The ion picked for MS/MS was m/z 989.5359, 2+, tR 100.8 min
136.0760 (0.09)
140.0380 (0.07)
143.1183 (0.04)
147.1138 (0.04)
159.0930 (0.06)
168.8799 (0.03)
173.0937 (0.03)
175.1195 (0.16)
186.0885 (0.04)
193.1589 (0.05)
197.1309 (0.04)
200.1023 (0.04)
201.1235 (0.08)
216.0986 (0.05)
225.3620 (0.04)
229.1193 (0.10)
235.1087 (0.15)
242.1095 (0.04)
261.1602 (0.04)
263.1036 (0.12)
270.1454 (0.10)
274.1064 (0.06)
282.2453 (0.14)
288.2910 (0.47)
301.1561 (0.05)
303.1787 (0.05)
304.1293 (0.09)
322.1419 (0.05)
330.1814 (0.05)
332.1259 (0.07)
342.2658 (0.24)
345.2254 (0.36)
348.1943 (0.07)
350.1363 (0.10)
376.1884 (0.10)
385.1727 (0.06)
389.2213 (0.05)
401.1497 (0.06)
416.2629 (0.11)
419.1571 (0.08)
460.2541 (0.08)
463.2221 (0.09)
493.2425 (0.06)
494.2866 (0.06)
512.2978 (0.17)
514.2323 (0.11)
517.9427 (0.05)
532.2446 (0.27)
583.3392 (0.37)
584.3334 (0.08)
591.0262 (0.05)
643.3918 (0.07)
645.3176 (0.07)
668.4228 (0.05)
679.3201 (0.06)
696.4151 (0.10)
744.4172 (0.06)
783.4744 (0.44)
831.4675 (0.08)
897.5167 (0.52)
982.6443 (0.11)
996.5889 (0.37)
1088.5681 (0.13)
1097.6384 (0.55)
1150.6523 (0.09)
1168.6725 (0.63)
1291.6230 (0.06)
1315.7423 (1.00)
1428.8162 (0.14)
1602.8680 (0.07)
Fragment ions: 175.12 = y1; 345.23 = y3; 460.25 = y4; 783.47 = y7; 897.52 = y8; 996.59 = y9; 1097.64 = y10; 1168.67 = y11; 1315.74 = y12; 1428.82 = y13; 229.12 = b2; 376.19 = b3; 463.22 = b4; 1150.65 = y11-H2O; 532.24 = b5-H2O; 201.12 = a2; 348.19 = a3; 173.09 = internal AT; 235.11 = internal FS; 261.16 = internal IF; 263.10 = internal DF; 304.13 = internal FSS-H2O; 322.14 = internal FSS; 332.13 = internal DFS-H2O; 350.14 = internal DFS
Candidate peptides:
1) IDFSSIFATVNPIIDAVR | high, 99%
Modified residues: none; Formula: C91H144N22O27; Monoisotopic mass: 1977.0571 Da; Precursor mass error: +0.1 ppm; Intensity explained: 59%; Backbone bonds with an ion: 13 of 17; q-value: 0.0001; Precursor neutral mass: 1977.057 Da; Order not fixed by the main ion series: I1-D2, P12-I14, A16-V17

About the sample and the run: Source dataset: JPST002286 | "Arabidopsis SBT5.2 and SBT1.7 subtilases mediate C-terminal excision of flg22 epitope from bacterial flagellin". Recorded for this sample: organism: Arabidopsis thaliana; strain: Columbia; material: submerged culture medium; genotype: wild type; medium: B5 liquid medium with 1% sucrose; extract: Lys-C/trypsin digest. Protease for the digest: trypsin. Run on Q Exactive, fragmented with HCD.